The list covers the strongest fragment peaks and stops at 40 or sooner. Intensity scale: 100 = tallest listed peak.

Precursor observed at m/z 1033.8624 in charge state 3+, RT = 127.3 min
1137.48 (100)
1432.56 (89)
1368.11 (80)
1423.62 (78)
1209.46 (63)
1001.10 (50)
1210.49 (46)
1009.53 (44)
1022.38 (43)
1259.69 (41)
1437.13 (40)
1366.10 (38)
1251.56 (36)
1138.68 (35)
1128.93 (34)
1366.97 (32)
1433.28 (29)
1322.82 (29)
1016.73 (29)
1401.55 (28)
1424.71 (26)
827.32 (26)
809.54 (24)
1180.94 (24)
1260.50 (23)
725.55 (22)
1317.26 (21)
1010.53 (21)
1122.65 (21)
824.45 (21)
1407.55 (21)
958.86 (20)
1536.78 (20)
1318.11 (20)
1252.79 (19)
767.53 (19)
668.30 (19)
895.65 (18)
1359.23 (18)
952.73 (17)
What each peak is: 725.55 [y(5)], 824.45 [y(6)], 895.65 [y(7)], 1009.53 [y(8)], 1122.65 [y(9)], 1251.56 [y(10)], 1322.82 [y(11)], 1423.62 [y(12)], 1536.78 [y(13)], 1137.48 [y(20)++], 1180.94 [y(21)++], 1209.46 [y(22)++], 1259.69 [y(23)++], 1317.26 [y(24)++], 1368.11 [y(25)++], 1432.56 [y(26)++], 1001.10 [y(27)+++], 827.32 [b(8)], 1010.53 [y(8) iso1], 1424.71 [y(12) iso1]
Best hit: VHETDTGSPEVQIAVLTAEINAVNEH(cam)LR
Confidence: 55%
Other candidates: VHETDTGSPEVQIAVLTAEINAVNE(cam)HLR [15%]; other [30%]
The fragments leave the site open.
Precursor neutral mass: 3098.565 Da

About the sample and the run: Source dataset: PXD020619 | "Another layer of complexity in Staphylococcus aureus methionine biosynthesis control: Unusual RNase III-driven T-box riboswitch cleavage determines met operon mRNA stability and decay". Species of origin: Staphylococcus aureus subsp. aureus str. Newman. The sample: strain: Newman; material: cells; medium: chemically defined medium without methionine; treatment: methionine addition after methionine deprivation; dose: 10 mM methionine; time: 240 min after methionine addition; method: Orbitrap Elite, label-free. The protease here was trypsin. Fragmentation type: CID. Fragment masses are of low resolution, good to about 0.5 m/z.